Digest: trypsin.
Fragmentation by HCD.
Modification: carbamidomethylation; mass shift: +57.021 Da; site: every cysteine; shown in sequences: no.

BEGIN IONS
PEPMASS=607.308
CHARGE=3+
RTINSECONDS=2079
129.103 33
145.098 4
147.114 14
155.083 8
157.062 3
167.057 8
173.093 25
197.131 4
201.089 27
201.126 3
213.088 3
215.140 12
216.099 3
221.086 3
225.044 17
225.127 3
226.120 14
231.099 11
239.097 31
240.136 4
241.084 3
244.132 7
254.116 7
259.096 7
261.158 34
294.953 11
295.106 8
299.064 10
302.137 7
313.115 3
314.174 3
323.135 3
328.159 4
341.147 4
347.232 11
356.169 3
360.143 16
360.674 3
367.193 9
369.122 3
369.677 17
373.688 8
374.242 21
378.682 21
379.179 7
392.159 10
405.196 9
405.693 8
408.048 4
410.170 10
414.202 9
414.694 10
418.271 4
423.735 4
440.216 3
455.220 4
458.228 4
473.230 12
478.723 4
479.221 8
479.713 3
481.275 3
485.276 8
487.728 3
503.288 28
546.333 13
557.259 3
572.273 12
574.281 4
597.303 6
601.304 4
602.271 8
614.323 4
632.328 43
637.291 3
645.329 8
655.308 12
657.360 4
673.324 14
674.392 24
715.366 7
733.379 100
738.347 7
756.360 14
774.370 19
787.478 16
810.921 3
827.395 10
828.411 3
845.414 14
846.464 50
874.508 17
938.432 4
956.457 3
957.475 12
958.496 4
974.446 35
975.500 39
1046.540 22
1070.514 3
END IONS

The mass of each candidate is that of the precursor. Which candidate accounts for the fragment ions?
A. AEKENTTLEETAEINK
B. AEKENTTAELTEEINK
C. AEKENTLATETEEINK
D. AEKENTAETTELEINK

It's B: AEKENTTAELTEEINK.

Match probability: 99%
Fragment assignments: y1-H2O 129.103, y1 147.114, a2 173.093, int(LT-H2O) 197.131, b2 201.089, int(TE-H2O) 213.088, int(LT) 215.140, int(NT) 216.099, int(TE) 231.099, int(EE-H2O) 241.084, y2-NH3 244.132, int(EE) 259.096, y2 261.158, int(TAE) 302.137, int(AEL) 314.174, b6-H2O²⁺ 328.159, int(TEE) 360.143, y6²⁺ 367.193, y3 374.242, b7-H2O²⁺ 378.682, b7-NH3²⁺ 379.179, b8-H2O²⁺ 414.202, b8-NH3²⁺ 414.694, y7²⁺ 423.735, b4-H2O 440.216, b4 458.228, int(ELTE) 473.230, b9-H2O²⁺ 478.723, b9-NH3²⁺ 479.221, y4-H2O 485.276, b9²⁺ 487.728, y4 503.288, b5 572.273, precursor-H2O³⁺ 601.304, y5-H2O 614.323, y5 632.328, a6 645.329, b6-H2O 655.308, b6 673.324, y6-H2O 715.366, y6 733.379, b7-H2O 756.360, b7 774.370, b8-H2O 827.395, b8 845.414, y7 846.464, b9 974.446, y8 975.500, y9 1046.540, b10-NH3 1070.514